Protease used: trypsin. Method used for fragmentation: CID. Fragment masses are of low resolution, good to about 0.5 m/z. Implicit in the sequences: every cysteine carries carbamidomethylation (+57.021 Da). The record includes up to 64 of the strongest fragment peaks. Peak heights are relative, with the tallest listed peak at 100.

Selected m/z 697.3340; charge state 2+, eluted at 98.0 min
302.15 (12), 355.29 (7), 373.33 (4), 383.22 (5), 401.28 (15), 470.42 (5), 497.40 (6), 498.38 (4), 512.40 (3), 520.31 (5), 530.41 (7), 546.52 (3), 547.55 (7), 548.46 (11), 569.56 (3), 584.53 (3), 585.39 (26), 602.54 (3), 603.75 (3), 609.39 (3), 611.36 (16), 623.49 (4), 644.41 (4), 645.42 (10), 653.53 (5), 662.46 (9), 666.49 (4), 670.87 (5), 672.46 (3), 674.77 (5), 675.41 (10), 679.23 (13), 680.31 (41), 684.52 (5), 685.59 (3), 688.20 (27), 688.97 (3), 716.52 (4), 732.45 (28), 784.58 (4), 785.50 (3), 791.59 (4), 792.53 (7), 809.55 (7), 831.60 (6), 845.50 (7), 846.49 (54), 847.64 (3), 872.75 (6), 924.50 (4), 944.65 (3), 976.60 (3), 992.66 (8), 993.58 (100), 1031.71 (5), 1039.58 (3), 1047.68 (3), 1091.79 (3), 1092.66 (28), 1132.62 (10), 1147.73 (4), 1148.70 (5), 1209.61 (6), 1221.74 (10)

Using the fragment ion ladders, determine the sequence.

The precursor ion (m/z 697.3340, charge 2+) has a neutral mass of 1392.653 Da.

With water plus a proton (19.018) as the starting point, the y ladder from the C-terminus reads:
y? 355.29: +336.27 = a gap (residues unknown)
y? 470.42: +115.13 = D
y? 585.39: +114.97 = D
y? 732.45: +147.06 = F
y? 846.49: +114.04 = N
y? 993.58: +147.09 = F
y? 1092.66: +99.08 = V
y? 1221.74: +129.08 = E
The whole peptide (MH+) lies 171.92 above the last y ion, matching a gap consistent with A + T, or D + G

Take a proton (1.007) as the start and read the b series from the N-terminus:
b? 302.15: +301.14 = a gap consistent with D + W
b? 401.28: +99.13 = V
b? 548.46: +147.18 = F
b? 662.46: +114.00 = N
b? 809.55: +147.09 = F
b? 924.50: +114.95 = D
b? 1039.58: +115.08 = D
b? 1209.61: +170.03 = a gap consistent with A + V, or G + L/I
The whole peptide (MH+ - H2O) lies 166.04 above the last b ion, matching a gap (residues unknown)

That gives <gap 171.92>EVFNFDD<gap 170.03><gap 166.04>; these steps do not settle the rest.

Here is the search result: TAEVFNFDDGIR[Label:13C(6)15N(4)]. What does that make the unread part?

The gap of 171.92 is TA, calculated 172.085.
The gap of 170.03 is GI, calculated 170.106.
The gap of 166.04 is R[Label:13C(6)15N(4)], calculated 166.109.
Its calculated mass is 1392.655 Da, and the precursor gives 1392.653.

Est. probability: 0.99
Labelled peaks:
ion	m/z
b3+	302.15
y3+	355.29
a4+	373.33
b4-H2O+	383.22
b4+	401.28
y4+	470.42
y8++	497.40
a5+	520.31
b5-H2O+	530.41
b5+	548.46
y5+	585.39
y10++	611.36
b6-H2O+	644.41
b6-NH3+	645.42
b6+	662.46
p-H2O++	688.20
y6+	732.45
b7-NH3+	792.53
b7+	809.55
y7+	846.49
y7+ isotope	847.64
b8+	924.50
y8-NH3+	976.60
y8+	993.58
b9+	1039.58
y9+	1092.66
b11+	1209.61
y10+	1221.74